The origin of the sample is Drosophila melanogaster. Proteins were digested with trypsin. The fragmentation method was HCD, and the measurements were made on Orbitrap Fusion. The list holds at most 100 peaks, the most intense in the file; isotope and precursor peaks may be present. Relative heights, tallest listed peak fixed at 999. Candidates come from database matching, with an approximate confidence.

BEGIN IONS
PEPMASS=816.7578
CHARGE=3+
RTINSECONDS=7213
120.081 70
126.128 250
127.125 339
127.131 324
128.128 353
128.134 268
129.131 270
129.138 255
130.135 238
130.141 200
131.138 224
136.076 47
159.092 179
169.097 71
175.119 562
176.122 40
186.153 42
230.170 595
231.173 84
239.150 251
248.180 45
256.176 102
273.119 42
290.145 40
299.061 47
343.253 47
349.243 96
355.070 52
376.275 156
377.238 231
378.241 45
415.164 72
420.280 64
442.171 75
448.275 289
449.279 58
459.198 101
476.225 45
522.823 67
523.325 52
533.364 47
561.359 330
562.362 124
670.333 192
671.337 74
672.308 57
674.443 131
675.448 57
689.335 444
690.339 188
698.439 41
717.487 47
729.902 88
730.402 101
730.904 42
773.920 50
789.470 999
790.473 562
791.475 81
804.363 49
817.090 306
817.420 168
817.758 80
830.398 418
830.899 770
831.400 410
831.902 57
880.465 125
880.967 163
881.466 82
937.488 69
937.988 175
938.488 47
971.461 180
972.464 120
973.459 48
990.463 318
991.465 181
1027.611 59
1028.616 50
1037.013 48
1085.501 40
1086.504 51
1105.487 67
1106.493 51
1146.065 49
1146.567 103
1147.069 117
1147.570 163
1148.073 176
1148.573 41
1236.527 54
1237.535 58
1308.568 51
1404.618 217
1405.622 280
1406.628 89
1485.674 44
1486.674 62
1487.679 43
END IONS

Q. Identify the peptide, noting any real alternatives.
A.
* (tmt)-FALLDVRPAMDSVDNVWDR: 0.99

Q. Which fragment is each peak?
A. imm F = 120.081, reporter ion = 126.128, reporter ion = 127.125, reporter ion = 127.131, reporter ion = 128.128, reporter ion = 128.134, reporter ion = 129.131, reporter ion = 129.138, reporter ion = 130.135, reporter ion = 130.141, reporter ion = 131.138, imm W = 159.092, int. PA = 169.097, y1 = 175.119, y1 13C = 176.122, whole tag = 230.170, whole tag 13C = 231.173, int. VR = 256.176, y2-NH3 = 273.119, y2 = 290.145, a1 = 349.243, b1 = 377.238, b1 13C = 378.241, int. PAMD = 415.164, a2 = 420.280, b2 = 448.275, b2 13C = 449.279, y3-NH3 = 459.198, y3 = 476.225, b7^2 = 522.823, b7^2 13C = 523.325, a3 = 533.364, b3 = 561.359, b3 13C = 562.362, y5-NH3 = 672.308, b4 = 674.443, b4 13C = 675.448, y5 = 689.335, y5 13C = 690.339, b11^2 = 729.902, b11^2 13C = 730.402, b11^2 13C2 = 730.904, b5 = 789.470, b5 13C = 790.473, b5 13C2 = 791.475, y6 = 804.363, y14^2 = 830.398, y14^2 13C = 830.899, y14^2 13C2 = 831.400, y14^2 13C3 = 831.902, b14^2 = 880.465, b14^2 13C = 880.967, b14^2 13C2 = 881.466, b15^2 = 937.488, y8 = 990.463, y8 13C = 991.465, b7-NH3 = 1027.611, b7-NH3 13C = 1028.616, y9 = 1105.487, y9 13C = 1106.493, y10 = 1236.527, y10 13C = 1237.535, y12 = 1404.618, y12 13C = 1405.622, y12 13C2 = 1406.628

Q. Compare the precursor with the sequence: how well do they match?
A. Expected m/z 816.7563; deviation +1.9 ppm.